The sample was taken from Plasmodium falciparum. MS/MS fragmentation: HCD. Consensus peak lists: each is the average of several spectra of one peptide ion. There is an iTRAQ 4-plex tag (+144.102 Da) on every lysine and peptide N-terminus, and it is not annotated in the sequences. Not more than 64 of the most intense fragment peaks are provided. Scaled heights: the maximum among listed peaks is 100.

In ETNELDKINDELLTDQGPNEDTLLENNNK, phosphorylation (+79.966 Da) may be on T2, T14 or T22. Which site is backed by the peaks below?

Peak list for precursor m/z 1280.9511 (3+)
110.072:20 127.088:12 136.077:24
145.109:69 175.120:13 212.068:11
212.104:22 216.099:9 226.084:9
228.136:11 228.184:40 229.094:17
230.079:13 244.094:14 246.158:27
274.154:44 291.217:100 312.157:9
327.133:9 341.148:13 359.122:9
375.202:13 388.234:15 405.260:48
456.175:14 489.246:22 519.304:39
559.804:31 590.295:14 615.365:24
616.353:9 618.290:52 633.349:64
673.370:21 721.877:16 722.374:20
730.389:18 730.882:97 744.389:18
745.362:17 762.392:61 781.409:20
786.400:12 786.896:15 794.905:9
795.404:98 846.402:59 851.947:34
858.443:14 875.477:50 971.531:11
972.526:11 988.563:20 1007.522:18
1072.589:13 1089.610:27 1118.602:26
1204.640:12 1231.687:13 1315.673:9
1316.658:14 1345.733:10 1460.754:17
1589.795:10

The site turns out to be T14: ETNELDKINDELLT(ph)DQGPNEDTLLENNNK. A modification at T14 accounts for y8 at 1089.610 and y9 at 1204.640, whereas one at T22 does not. The ion evidence from b10++ at 730.882, b11++ at 795.404 and b6 at 846.402 matches a modified T14 and not a modification on T2.

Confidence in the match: near certain
Identified fragments:
291.217	y1
405.260	y2
519.304	y3
633.349	y4
762.392	y5
875.477	y6
988.563	y7
1089.610	y8
1204.640	y9
274.154	b1
375.202	b2
489.246	b3
618.290	b4
846.402	b6
1118.602	b7
559.804	b7++
1231.687	b8
616.353	b8++
1345.733	b9
673.370	b9++
1460.754	b10
730.882	b10++
1589.795	b11
795.404	b11++
851.947	b12++
388.234	y2-NH3
745.362	y5-NH3
858.443	y6-NH3
971.531	y7-NH3
1072.589	y8-NH3
1315.673	y10-H2O
1316.658	y10-NH3
721.877	b10-H2O++
722.374	b10-NH3++
786.400	b11-H2O++
786.896	b11-NH3++
1007.522	b15-H3PO4++
246.158	a1
590.295	a4
212.104	int. PN
216.099	int. TN
226.084	int. NE-H2O
228.136	int. IN
229.094	int. NN
230.079	int. ND
244.094	int. NE
341.148	int. PNE
359.122	int. NDE
456.175	int. PNED
615.365	int. DKIN
145.109	intact tag
972.526	y7-NH3 M+1